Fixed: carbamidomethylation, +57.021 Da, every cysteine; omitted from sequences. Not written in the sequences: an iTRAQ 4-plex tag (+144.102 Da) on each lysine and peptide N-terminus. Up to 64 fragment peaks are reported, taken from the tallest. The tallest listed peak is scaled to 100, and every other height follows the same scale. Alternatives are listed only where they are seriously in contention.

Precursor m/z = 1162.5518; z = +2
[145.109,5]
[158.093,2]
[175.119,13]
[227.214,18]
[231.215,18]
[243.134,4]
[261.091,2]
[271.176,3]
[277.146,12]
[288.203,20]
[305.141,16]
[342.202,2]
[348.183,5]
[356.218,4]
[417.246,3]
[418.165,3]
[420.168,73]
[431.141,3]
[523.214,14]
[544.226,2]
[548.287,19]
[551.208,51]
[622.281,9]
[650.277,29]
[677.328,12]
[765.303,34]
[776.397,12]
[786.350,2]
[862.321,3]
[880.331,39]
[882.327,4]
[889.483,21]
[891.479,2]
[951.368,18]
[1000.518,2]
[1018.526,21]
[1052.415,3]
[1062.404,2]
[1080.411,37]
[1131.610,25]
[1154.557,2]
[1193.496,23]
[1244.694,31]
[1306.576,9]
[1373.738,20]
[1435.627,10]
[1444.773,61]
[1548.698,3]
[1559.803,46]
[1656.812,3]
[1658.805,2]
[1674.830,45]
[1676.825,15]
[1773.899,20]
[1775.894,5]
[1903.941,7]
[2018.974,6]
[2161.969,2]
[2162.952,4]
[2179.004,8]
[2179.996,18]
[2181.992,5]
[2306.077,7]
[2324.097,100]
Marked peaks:
2324.097	parent
420.168	b2
1444.773	y12
551.208	b3
1559.803	y13
1674.830	y14
880.331	b6
1080.411	b8
765.303	b5
1244.694	y10
650.277	b4
1131.610	y9
1193.496	b9
889.483	y7
1018.526	y8
1773.899	y15
1373.738	y11
288.203	y2
548.287	y4
951.368	b7
305.141	b1
523.214	a3
175.119	y1
277.146	a1
677.328	y5
776.397	y6
1435.627	b11
622.281	a4
1306.576	b10
145.109	intact tag
243.134	int(EL)
356.218	int(ELL)
271.176	y2-NH3
417.246	y3
431.141	int(DDAE)
1548.698	b12
1052.415	a8
1656.812	y14-H2O
862.321	b6-H2O
261.091	int(EM)
1000.518	y8-H2O
1062.404	b8-H2O
158.093	y1-NH3
342.202	int(ELV)
Best candidate: CDMVDDAELLELVEMEIR
Confidence: 99%
Mods: only the fixed ones
Molecular formula: C94[13C]3H162N23[15N]O35S3
Mass error: +1.0 ppm
Backbone bonds with an ion: 17 of 17
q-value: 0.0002
Protein's organism: Neisseria gonorrhoeae
Precursor neutral mass: 2323.089 Da
Order not fixed by the main ion series: none

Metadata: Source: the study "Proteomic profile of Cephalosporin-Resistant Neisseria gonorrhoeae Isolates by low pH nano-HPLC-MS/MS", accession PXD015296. Source organism: Neisseria gonorrhoeae. Sample conditions: material: cells; medium: GC agar; time: 20 h growth; extract: whole-cell lysate, tryptic peptides; itraq channels: reference strain ATCC 49226 (114) and three cephalosporin-resistant clinical isolates (115, 116, 117). Proteins were digested with trypsin. Source instrument: Q Exactive.